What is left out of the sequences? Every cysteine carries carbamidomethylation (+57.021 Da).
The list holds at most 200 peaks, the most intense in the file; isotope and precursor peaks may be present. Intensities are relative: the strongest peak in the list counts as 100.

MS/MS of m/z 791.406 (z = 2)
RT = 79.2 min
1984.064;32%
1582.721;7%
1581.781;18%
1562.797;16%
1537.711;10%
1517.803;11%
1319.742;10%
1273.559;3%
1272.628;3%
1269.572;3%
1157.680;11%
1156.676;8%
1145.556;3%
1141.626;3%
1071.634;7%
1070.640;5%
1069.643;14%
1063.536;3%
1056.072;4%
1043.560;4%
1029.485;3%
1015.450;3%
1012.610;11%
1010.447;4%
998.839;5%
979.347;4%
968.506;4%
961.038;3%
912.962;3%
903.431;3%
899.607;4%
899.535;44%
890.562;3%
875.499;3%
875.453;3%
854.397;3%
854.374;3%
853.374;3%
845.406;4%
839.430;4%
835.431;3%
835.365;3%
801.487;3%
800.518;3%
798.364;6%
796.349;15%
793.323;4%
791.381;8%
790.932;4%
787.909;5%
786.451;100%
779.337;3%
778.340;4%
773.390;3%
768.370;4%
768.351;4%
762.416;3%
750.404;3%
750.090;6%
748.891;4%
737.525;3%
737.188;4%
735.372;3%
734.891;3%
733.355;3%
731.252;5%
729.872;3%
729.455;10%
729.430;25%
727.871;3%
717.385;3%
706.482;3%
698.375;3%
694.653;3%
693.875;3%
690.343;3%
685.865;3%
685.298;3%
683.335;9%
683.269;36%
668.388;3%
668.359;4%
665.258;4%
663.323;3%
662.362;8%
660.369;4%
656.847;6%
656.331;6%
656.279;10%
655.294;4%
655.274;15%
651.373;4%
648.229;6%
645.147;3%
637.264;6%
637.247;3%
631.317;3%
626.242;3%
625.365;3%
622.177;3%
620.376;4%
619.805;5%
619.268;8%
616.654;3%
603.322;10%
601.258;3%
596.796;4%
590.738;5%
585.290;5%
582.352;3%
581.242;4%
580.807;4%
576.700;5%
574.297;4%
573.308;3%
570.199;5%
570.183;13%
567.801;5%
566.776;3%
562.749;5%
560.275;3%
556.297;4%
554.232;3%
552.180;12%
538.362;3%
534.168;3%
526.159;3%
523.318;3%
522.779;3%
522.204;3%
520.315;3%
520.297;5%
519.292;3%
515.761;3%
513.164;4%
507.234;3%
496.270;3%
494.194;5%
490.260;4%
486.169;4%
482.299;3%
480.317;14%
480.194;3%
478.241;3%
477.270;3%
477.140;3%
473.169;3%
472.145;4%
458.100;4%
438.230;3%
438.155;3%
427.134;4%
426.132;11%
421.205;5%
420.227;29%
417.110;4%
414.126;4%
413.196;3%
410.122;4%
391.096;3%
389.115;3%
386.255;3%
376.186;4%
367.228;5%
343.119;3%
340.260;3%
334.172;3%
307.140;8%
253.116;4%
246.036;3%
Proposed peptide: DM(+15.99)YSGLIGPLVICK
ID confidence: confident, 99%
Could also be: nothing close
Modifications: oxidation on M2; Chemical formula: C70H116N16O21S2; Theoretical neutral mass: 1580.7942 Da; Intensity explained: 41%; Bonds covered: 10 of 13; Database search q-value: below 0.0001; Measured neutral mass: 1580.797 Da
Ions assigned:
307.14: y(2)
420.23: y(3)
421.21: int. YSGL
426.13: b(3)
427.13: b(3) M+1
513.16: b(4)
519.29: y(4)
552.18: b(5)-H2O
570.18: b(5)
619.27: b(6)-CH4SO
651.37: y(12)-H2O++
655.27: a(6)
656.28: a(6) M+1
660.37: y(12)++
665.26: b(6)-H2O
683.27: b(6)
729.43: y(6)
778.34: b(7)-H2O
779.34: b(7)-H2O M+1
786.45: y(7)
796.35: b(7)
835.37: b(8)-H2O
853.37: b(8)
854.37: b(8) M+1
899.54: y(8)
1012.61: y(9)
1069.64: y(10)
1070.64: y(10) M+1
1071.63: y(10) M+2
1156.68: y(11)
1319.74: y(12)

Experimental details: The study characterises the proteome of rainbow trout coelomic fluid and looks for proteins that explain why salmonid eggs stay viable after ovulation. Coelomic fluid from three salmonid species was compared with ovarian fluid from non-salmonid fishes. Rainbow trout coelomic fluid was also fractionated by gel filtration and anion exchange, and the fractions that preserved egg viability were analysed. Peptides were produced with trypsin as the protease. The spectra were recorded on timsTOF Pro.